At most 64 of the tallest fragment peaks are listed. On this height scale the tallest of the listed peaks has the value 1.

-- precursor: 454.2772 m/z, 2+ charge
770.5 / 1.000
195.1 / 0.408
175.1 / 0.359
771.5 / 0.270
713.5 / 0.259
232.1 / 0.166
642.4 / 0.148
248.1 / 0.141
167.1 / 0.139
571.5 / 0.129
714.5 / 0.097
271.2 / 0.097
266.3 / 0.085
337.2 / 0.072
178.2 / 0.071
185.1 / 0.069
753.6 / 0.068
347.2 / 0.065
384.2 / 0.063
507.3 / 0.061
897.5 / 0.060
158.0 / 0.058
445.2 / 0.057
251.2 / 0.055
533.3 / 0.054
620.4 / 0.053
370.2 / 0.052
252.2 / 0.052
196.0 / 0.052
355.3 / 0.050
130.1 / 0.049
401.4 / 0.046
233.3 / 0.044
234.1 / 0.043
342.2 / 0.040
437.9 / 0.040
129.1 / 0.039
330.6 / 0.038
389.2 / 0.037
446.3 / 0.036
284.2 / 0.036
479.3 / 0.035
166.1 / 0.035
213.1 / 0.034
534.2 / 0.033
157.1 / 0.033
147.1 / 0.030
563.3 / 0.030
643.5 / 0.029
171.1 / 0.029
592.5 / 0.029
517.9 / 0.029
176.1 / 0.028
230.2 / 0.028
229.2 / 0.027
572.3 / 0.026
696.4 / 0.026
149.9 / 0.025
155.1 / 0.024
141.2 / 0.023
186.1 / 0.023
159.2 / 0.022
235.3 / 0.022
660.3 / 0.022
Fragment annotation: 175.1 y1 +R, 401.4 y3 +LL, 571.5 y5 +GL, 642.4 y6 +A, 713.5 y7 +A, 770.5 y8 +G, 195.1 b2 +HG, 266.3 b3 +A, 337.2 b4 +A, 507.3 b6 +GL, 620.4 b7 +L, 157.1 y1-H2O, 271.2 y2-NH3, 384.2 y3-NH3, 248.1 b3-H2O, 167.1 a2, 479.3 a6, 572.3 y5 iso1, 643.5 y6 iso1, 714.5 y7 iso1, 771.5 y8 iso1
Rank 1: HGAAGLLLR
Match probability: 0.99
Modifications: none
Calculated mass: 906.5399 Da
Precursor mass error: -0.1 ppm
Bond coverage: 7 of 8
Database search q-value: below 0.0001
Observed mass: 906.540 Da
Order taken from the database: G5-L6

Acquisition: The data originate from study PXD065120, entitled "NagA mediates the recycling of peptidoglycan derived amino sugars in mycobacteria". The biological material was derived from Mycolicibacterium smegmatis. Experimental condition: material: whole cells; medium: Middlebrook 7H9; time: mid-exponential phase (OD600 0.8); genotype: wild type. Proteolysis was carried out with trypsin. Mass spectrometer used: Orbitrap Fusion. Fragment m/z values are accurate only to about 0.5.